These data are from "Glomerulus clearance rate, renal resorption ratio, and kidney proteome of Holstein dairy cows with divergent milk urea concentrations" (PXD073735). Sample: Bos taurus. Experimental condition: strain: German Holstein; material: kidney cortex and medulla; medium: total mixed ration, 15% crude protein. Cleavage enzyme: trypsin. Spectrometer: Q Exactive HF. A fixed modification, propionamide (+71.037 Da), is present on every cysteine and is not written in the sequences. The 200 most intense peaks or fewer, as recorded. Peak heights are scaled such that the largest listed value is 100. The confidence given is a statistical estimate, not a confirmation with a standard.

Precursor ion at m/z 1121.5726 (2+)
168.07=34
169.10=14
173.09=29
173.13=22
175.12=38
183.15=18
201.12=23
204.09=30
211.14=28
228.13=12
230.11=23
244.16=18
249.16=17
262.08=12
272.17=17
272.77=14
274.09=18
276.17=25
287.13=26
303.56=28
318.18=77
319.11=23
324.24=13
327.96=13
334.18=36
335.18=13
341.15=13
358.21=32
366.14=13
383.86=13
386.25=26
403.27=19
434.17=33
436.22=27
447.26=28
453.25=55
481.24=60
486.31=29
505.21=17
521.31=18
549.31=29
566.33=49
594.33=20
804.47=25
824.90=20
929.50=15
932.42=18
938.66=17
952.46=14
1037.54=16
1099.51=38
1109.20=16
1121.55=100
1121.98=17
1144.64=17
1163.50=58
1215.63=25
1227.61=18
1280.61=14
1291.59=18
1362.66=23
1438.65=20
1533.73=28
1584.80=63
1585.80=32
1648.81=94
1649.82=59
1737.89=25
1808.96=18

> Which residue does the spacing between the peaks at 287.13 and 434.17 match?
For a gap of 147.04, the match is methionine (M) with oxidation, with residue mass 147.04.

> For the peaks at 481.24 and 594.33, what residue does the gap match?
The separation is 113.09, consistent with leucine or isoleucine (L/I) at residue mass 113.08.

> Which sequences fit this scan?
FGLYLPLFKPSASTSQAM(+15.99)GGGP (fairly confident, 90%)

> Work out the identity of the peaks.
[(173.09, "y2"), (230.11, "y3"), (262.08, "int. M(+15.99)GG"), (287.13, "y4"), (318.18, "b3"), (319.11, "int. M(+15.99)GGG"), (334.18, "int. GLY"), (335.18, "int. GLY 13C"), (358.21, "int. PLF"), (434.17, "y5"), (447.26, "int. GLYL"), (453.25, "a4"), (481.24, "b4"), (486.31, "int. PLFK"), (505.21, "y6"), (566.33, "a5"), (594.33, "b5"), (804.47, "b7"), (824.90, "y17(2+)"), (1163.50, "y13"), (1291.59, "y14"), (1438.65, "y15"), (1533.73, "y16-H2O"), (1584.80, "y17-CH4SO"), (1585.80, "y17-CH4SO 13C"), (1648.81, "y17"), (1649.82, "y17 13C"), (1808.96, "b17")]